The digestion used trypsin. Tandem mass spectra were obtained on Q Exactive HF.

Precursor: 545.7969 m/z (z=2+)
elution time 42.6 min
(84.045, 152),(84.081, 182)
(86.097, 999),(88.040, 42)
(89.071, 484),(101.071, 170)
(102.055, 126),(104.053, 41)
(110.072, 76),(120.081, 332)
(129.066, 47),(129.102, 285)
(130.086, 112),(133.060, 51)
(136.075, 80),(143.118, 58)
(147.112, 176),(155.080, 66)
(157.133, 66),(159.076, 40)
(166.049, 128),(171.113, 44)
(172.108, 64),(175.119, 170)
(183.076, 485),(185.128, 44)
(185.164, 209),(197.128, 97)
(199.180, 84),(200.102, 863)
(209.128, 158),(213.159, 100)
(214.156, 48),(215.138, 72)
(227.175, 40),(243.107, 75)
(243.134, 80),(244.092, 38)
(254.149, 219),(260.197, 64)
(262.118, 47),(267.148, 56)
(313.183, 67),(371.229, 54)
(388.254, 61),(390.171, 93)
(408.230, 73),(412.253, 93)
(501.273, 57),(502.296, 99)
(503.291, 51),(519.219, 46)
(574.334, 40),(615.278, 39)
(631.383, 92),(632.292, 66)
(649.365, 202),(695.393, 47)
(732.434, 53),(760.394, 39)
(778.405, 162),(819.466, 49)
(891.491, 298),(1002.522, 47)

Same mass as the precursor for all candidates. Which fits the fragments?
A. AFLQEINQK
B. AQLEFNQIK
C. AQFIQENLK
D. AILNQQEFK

AQLEFNQIK (B).

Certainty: 99%
Peak assignments:
147.11 y1
260.20 y2
388.25 y3
502.30 y4
649.37 y5
778.41 y6
891.49 y7
200.10 b2
313.18 b3
129.10 y1-H2O
130.09 y1-NH3
371.23 y3-NH3
760.39 y6-H2O
1002.52 y8-NH3
501.27 y8-H2O++
183.08 b2-NH3
172.11 a2
215.14 int. LE-CO
243.11 int. NQ
243.13 int. LE
262.12 int. FN
519.22 int. EFNQ
84.05 immonium E-H2O
84.08 immonium K-NH3
86.10 immonium L/I
101.07 immonium Q
102.06 immonium E
120.08 immonium F